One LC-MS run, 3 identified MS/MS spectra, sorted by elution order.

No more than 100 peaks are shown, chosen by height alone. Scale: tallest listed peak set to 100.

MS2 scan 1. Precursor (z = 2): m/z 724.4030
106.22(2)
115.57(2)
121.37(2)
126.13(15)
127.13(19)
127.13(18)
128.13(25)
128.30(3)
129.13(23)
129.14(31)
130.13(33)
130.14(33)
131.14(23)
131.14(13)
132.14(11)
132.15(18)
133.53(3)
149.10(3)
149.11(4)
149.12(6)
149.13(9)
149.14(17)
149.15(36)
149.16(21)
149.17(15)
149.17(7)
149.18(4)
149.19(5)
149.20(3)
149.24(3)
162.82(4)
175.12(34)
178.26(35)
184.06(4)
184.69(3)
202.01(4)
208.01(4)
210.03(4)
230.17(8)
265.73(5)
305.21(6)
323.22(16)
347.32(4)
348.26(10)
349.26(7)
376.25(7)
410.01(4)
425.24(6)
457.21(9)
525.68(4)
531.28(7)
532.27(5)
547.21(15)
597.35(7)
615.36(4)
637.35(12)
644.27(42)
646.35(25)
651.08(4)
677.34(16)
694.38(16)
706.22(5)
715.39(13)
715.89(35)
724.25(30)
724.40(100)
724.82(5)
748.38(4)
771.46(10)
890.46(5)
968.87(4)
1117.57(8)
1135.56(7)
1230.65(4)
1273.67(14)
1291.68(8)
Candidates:
1. [+304.2071]-AEGDAAALNRR	near certain
PTMs: a TMTpro tag on the N-terminus | Matched intensity: 54% | Taxon: Mus musculus
Explained peaks: 175.12 y1, 771.46 y7, 376.25 b1, 677.34 b4, 748.38 b5, 890.46 b7, 1117.57 b9, 1273.67 b10, 637.35 b10++, 348.26 a1, 715.39 p-H2O++, 715.89 p-NH3++, 724.40 p++, 305.21 whole tag, 126.13 tag reporter, 127.13 tag reporter, 127.13 tag reporter, 128.13 tag reporter, 129.13 tag reporter, 129.14 tag reporter, 130.13 tag reporter, 130.14 tag reporter, 131.14 tag reporter, 131.14 tag reporter, 132.14 tag reporter, 132.15 tag reporter

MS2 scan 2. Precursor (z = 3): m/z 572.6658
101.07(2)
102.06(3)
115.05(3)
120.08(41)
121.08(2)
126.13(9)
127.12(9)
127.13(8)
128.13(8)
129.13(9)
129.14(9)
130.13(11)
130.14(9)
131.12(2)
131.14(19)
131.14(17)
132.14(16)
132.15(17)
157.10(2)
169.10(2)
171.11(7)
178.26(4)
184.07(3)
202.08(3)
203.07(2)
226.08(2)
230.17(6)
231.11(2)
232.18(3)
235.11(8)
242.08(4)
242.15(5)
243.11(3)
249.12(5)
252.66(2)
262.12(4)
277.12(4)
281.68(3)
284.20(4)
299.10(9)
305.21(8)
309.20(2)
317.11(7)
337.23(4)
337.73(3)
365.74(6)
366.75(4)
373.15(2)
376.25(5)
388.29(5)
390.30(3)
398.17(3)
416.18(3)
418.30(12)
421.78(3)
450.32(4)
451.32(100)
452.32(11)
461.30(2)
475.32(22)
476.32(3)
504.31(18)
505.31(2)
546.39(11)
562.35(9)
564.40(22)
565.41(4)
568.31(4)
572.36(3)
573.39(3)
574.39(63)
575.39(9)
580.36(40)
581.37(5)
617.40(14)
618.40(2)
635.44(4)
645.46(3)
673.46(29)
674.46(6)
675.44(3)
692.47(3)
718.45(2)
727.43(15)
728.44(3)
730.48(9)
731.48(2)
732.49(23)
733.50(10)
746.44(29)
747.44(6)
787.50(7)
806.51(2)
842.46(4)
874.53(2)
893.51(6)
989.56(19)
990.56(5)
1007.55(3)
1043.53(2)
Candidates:
1. [+304.2071]-IGVVGGSDFEK[+304.2071]	near certain
PTMs: a TMTpro tag on the N-terminus and a TMTpro tag on K11 | Matched intensity: 69% | Taxon: Mus musculus
Explained peaks: 451.32 y1, 580.36 y2, 727.43 y3, 842.46 y4, 1043.53 y7, 418.30 b1, 475.32 b2, 574.39 b3, 673.46 b4, 730.48 b5, 787.50 b6, 874.53 b7, 989.56 b8, 562.35 y2-H2O, 281.68 y2-H2O++, 390.30 a1, 546.39 a3, 645.46 a4, 115.05 GG internal, 157.10 GV internal, 184.07 GGS-H2O internal, 202.08 GGS internal, 203.07 SD internal, 249.12 FE-CO internal, 277.12 FE internal, 317.11 GGSD internal, 102.06 imm. E, 120.08 imm. F, 305.21 whole tag, 126.13 tag reporter, 127.12 tag reporter, 127.13 tag reporter, 128.13 tag reporter, 129.13 tag reporter, 129.14 tag reporter, 130.13 tag reporter, 130.14 tag reporter, 131.14 tag reporter, 131.14 tag reporter, 132.14 tag reporter, 132.15 tag reporter, 121.08 imm. F isotope, 452.32 y1 isotope, 476.32 b2 isotope, 575.39 b3 isotope, 581.37 y2 isotope, 674.46 b4 isotope, 728.44 y3 isotope, 731.48 b5 isotope, 990.56 b8 isotope

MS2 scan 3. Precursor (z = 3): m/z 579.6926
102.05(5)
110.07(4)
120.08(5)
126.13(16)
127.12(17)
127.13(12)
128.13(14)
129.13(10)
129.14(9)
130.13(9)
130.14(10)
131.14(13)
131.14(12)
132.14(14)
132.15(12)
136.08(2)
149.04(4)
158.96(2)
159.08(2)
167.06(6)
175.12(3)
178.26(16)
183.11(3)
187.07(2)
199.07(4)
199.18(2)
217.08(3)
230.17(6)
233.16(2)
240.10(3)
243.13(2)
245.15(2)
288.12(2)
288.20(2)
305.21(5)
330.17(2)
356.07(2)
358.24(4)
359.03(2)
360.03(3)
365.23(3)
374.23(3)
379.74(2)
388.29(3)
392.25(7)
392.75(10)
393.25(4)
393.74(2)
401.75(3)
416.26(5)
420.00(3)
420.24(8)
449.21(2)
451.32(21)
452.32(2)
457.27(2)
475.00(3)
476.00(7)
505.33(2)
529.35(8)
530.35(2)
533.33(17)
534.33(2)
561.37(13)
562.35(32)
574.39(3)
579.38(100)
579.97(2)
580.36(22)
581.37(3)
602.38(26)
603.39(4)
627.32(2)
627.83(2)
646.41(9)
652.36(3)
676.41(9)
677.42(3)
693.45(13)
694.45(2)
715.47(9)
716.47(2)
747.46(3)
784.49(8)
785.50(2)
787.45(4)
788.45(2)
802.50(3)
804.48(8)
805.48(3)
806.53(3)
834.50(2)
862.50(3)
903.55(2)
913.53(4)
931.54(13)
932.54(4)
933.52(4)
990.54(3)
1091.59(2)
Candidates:
1. [+304.2071]-SPIISEIIEK[+304.2071]	near certain
PTMs: a TMTpro tag on the N-terminus and a TMTpro tag on K10 | Matched intensity: 48% | Taxon: Mus musculus
Explained peaks: 451.32 y1, 693.45 y3, 806.53 y4, 392.25 b1, 602.38 b3, 715.47 b4, 802.50 b5, 931.54 b6, 562.35 y2-H2O, 676.41 y3-NH3, 784.49 b5-H2O, 913.53 b6-H2O, 574.39 a3, 903.55 a6, 330.17 ISE internal, 102.05 imm. E, 305.21 whole tag, 126.13 tag reporter, 127.12 tag reporter, 127.13 tag reporter, 128.13 tag reporter, 129.13 tag reporter, 129.14 tag reporter, 130.13 tag reporter, 130.14 tag reporter, 131.14 tag reporter, 131.14 tag reporter, 132.14 tag reporter, 132.15 tag reporter, 393.25 b1 isotope, 452.32 y1 isotope, 603.39 b3 isotope, 677.42 y3-NH3 isotope, 694.45 y3 isotope, 716.47 b4 isotope, 785.50 b5-H2O isotope, 932.54 b6 isotope
Probably co-isolated: [+304.2071]-DLLTGEQFIQLR (3+, m/z 579.67): 175.12 y1, 288.20 y2, 416.26 y3, 529.35 y4, 533.33 b2, 646.41 b3, 747.46 b4, 804.48 b5, 933.52 b6, 990.54 y8, 1091.59 y9

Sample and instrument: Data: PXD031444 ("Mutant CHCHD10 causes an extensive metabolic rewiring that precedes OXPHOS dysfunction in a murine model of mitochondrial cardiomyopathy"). Sample species: Mus musculus. Sample conditions: material: heart. For digestion, trypsin was used. MS instrument: Orbitrap Fusion Lumos | fragmentation: HCD.